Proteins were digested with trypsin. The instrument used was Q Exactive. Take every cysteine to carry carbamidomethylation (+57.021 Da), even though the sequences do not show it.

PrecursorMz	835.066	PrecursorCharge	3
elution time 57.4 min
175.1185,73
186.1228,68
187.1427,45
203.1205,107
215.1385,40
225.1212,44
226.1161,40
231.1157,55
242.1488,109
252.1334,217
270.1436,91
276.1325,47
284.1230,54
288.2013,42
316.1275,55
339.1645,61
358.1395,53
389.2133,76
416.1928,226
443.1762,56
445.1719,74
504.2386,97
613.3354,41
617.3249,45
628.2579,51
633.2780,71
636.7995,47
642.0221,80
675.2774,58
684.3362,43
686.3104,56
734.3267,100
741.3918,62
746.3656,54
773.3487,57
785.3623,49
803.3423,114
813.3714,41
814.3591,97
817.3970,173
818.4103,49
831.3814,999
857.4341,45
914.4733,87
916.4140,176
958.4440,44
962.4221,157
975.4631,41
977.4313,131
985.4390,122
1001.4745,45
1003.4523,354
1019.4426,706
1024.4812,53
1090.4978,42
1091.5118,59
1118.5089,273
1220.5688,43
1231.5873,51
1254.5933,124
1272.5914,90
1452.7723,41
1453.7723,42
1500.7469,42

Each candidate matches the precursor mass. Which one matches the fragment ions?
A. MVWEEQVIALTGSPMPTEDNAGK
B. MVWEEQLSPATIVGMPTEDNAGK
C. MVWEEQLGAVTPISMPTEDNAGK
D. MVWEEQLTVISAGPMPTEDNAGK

B
How many b and y ions does each candidate match? 10 for A, 17 for B, 11 for C and 11 for D.

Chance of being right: 99%
Fragment annotation: y4 = 389.2133, y5 +D = 504.2386, y6 +E = 633.2780, y7 +T = 734.3267, y8 +P = 831.3814, y8²⁺ = 416.1928, y9 +M = 962.4221, y10 +G = 1019.4426, y11 +V = 1118.5089, y12 +I = 1231.5873, y15 +PAT = 1500.7469, b2 +MV = 231.1157, b5 +WEE = 675.2774, b6 +Q = 803.3423, b7 +L = 916.4140, b8 +S = 1003.4523, b11 +PAT = 1272.5914, y2-H2O = 186.1228, y8-H2O = 813.3714, y8-NH3 = 814.3591, b8-H2O = 985.4390, a2 = 203.1205, a8 = 975.4631, internal TI-CO = 187.1427, internal TI = 215.1385, internal QL = 242.1488, internal PAT-H2O = 252.1334, internal PAT = 270.1436, internal WE = 316.1275, internal PTED = 443.1762, internal WEE = 445.1719, internal PTEDNA = 628.2579